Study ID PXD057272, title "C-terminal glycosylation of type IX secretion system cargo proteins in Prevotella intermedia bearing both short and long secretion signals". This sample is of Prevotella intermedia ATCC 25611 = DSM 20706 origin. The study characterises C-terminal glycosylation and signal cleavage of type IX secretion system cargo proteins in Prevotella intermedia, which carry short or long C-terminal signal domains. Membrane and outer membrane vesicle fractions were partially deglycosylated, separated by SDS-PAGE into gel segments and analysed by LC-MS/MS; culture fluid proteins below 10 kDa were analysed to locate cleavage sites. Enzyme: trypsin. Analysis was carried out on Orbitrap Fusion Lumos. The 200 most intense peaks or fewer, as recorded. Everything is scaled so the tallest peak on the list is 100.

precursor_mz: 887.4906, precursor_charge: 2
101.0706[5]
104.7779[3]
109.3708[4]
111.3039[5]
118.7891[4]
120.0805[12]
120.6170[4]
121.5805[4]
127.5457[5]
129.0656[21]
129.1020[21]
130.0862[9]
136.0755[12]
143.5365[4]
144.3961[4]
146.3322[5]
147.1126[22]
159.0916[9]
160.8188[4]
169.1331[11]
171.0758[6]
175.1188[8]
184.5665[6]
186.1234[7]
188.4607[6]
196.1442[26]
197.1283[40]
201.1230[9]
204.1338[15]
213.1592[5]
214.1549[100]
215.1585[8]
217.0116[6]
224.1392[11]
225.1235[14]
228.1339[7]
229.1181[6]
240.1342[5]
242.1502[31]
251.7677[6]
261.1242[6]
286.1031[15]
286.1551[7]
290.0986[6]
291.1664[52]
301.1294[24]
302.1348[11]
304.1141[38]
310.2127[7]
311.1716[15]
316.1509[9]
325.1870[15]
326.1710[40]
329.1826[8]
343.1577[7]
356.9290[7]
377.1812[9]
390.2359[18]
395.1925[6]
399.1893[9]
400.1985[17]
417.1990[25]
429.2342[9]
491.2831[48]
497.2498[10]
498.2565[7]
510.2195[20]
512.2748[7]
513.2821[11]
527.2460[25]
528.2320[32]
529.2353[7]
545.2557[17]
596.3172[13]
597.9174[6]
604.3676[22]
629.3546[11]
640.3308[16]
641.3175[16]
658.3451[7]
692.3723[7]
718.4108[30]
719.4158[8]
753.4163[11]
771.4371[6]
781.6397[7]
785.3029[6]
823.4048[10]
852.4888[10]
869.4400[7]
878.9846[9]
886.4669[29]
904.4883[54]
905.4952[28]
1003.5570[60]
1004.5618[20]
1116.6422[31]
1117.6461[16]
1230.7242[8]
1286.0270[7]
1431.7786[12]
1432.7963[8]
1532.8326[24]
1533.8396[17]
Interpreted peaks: 147.11 (y1 +K), 204.13 (y2 +G), 291.17 (y3 +S), 390.24 (y4 +V), 491.28 (y5 +T), 604.37 (y6 +I), 718.41 (y7 +N), 904.49 (y8 +W), 1003.56 (y9 +V), 1116.64 (y10 +I), 1431.78 (y13 +SDL), 1532.83 (y14 +T), 242.15 (b2 +QI), 545.26 (b5 +TSD), 658.35 (b6 +L), 129.10 (y1-H2O), 130.09 (y1-NH3), 186.12 (y2-H2O), 224.14 (b2-H2O), 225.12 (b2-NH3), 325.19 (b3-H2O), 326.17 (b3-NH3), 527.25 (b5-H2O), 528.23 (b5-NH3), 640.33 (b6-H2O), 641.32 (b6-NH3), 753.42 (b7-H2O), 852.49 (b8-H2O), 101.07 (a1), 214.15 (a2), 878.98 (p-NH3^2), 201.12 (internal TV), 213.16 (internal IV), 228.13 (internal NI), 229.12 (internal DL), 286.10 (internal TSD-H2O), 286.16 (internal VW), 301.13 (internal WN), 304.11 (internal TSD), 311.17 (internal NIT-H2O), 316.15 (internal SDL), 329.18 (internal NIT), 400.20 (internal VWN), 417.20 (internal ITSD), 429.23 (internal SDLI), 513.28 (internal IVWN), 159.09 (W immonium), 215.16 (a2 isotope), 302.13 (internal WN isotope), 529.24 (b5-NH3 isotope), 719.42 (y7 isotope), 905.50 (y8 isotope), 1004.56 (y9 isotope), 1117.65 (y10 isotope), 1533.84 (y14 isotope)
Peptide: QITSDLIVWNITVSGK
Posterior probability: 0.99
Mods: none; Chemical formula: C80H132N20O25; Theoretical neutral mass: 1772.9672 Da; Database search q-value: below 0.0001; Precursor neutral mass: 1772.967 Da